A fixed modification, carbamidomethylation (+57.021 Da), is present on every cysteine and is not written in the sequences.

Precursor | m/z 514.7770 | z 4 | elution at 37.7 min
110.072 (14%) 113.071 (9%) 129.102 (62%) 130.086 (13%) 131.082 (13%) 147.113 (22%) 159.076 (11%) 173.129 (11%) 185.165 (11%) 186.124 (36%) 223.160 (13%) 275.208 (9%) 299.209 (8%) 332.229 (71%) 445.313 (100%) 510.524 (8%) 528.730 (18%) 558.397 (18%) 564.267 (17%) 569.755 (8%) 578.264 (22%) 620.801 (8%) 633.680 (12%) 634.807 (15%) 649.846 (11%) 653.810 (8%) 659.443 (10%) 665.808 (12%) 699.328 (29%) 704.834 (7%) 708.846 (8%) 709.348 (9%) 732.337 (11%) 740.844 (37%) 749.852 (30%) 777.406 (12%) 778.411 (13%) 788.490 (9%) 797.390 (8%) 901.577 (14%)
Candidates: {"GTNDM[+15.9949]KQQHVIETLIGKK": "99%"}
Modified residues: oxidation on M5 | Elemental formula: C87H150N26O29S | Monoisotopic mass: 2055.0783 Da | Precursor error: +0.3 ppm | Explained intensity: 79% | Backbone bonds with an ion: 10 of 17 | Protein match: T-complex protein 1 subunit epsilon (CCT5, P48643) | Protein positions: 497-514 | Taxon: Homo sapiens | Observed mass: 2055.079 Da | Residues the ladder does not order: G1-T2, N3-H9
Fragment assignments:
445.313,y4+
332.229,y3+
129.102,y1-H2O+
740.844,b13-H2O++
186.124,int. GK
749.852,b13++
699.328,b12++
147.113,y1+
578.264,b10++
558.397,y5+
528.730,b9++
634.807,b11++
110.072,Imm-H
901.577,y8+
130.086,y1-NH3+
131.082,a2+
223.160,y4++
159.076,b2+
659.443,y6+
788.490,y7+
275.208,y2+
299.209,int. IGK
569.755,b10-NH3++
510.524,precursor-NH3++++
797.390,b14-H2O++

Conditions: Organism: Homo sapiens. Digestion protease: trypsin. Method used for fragmentation: HCD.